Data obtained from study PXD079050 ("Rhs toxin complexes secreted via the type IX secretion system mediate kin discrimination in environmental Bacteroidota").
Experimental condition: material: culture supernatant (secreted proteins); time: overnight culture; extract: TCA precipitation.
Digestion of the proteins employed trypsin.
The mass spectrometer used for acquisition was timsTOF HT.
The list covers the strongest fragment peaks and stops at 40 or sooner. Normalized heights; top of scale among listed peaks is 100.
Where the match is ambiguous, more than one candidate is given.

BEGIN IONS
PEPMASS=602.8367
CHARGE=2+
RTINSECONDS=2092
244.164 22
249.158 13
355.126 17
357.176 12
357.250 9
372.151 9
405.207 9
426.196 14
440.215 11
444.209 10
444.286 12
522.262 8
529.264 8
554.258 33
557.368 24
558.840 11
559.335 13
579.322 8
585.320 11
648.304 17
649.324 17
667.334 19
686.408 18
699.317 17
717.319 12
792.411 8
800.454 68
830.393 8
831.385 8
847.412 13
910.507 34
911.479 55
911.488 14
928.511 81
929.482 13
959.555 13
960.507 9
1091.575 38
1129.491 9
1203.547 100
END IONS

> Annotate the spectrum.
* 244.164 = y2
* 249.158 = a2
* 357.176 = NEI internal
* 357.250 = y3
* 372.151 = QNE internal
* 405.207 = b3
* 444.209 = NEIS internal
* 444.286 = y4
* 557.368 = y5
* 648.304 = b5
* 686.408 = y6
* 800.454 = y7
* 830.393 = b7-H2O
* 831.385 = b7-NH3
* 910.507 = y8-H2O
* 911.488 = y8-NH3
* 928.511 = y8
* 1091.575 = y9

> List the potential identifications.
{"IYQNEISLPK": "99%"}

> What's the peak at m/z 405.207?
The ion observed at m/z 405.207 is b3. It represents the first 3 residues (IYQ), charge 1+.

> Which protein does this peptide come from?
Phospholipase C, phosphocholine-specific (D1632_18070, A0A3M7L658), residues 237 to 246; number of other genes with the same peptide: 1.